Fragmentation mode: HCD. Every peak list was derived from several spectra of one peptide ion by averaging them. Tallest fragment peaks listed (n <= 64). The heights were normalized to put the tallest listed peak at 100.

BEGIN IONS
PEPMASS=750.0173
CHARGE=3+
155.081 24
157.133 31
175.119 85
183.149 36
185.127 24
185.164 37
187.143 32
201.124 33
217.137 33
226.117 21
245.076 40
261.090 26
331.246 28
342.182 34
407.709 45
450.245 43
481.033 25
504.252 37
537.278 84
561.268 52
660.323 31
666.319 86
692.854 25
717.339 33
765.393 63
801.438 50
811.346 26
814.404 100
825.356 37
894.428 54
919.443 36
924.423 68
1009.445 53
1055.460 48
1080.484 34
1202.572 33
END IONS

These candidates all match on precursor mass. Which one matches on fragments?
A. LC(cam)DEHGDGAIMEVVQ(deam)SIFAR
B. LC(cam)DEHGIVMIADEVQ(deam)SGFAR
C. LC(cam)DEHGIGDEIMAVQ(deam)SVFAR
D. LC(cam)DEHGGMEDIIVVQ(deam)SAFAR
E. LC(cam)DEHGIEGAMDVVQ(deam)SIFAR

Answer: B

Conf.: 0.99
Marked peaks: 175.12 is y1 | 450.25 is y4 | 537.28 is y5 | 666.32 is y6 | 765.39 is y7 | 894.43 is y8 | 1009.45 is y9 | 1080.48 is y10 | 825.36 is b7 | 924.42 is b8 | 1055.46 is b9 | 157.13 is internal IA-CO | 185.13 is internal IA | 245.08 is internal DE